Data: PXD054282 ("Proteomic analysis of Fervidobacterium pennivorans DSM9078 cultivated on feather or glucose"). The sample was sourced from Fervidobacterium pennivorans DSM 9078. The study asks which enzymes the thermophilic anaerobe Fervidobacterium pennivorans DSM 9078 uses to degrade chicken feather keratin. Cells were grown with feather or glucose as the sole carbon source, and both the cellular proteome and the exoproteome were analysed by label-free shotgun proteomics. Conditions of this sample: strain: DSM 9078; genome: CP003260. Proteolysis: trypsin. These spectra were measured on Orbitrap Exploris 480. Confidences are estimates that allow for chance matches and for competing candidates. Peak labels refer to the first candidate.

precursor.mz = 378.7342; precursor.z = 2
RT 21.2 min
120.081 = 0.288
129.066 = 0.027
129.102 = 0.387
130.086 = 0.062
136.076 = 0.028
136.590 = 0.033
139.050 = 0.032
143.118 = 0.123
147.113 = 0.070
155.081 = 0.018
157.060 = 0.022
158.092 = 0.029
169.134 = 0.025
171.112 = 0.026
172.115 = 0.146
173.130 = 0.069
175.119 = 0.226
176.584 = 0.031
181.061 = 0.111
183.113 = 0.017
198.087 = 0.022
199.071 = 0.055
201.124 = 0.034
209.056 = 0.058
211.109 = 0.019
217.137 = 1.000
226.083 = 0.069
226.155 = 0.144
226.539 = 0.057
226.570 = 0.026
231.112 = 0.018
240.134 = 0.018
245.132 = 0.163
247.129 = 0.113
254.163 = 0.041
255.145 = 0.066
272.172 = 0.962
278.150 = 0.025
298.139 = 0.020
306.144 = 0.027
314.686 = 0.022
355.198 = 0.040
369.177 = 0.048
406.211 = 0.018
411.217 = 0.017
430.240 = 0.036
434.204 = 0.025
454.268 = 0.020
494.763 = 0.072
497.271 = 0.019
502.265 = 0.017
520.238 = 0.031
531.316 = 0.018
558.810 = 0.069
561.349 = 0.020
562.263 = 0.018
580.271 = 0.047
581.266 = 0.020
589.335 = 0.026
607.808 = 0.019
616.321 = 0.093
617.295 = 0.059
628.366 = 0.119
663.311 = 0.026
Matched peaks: none made
Proposed sequence: no reliable match
Measured neutral mass: 755.454 Da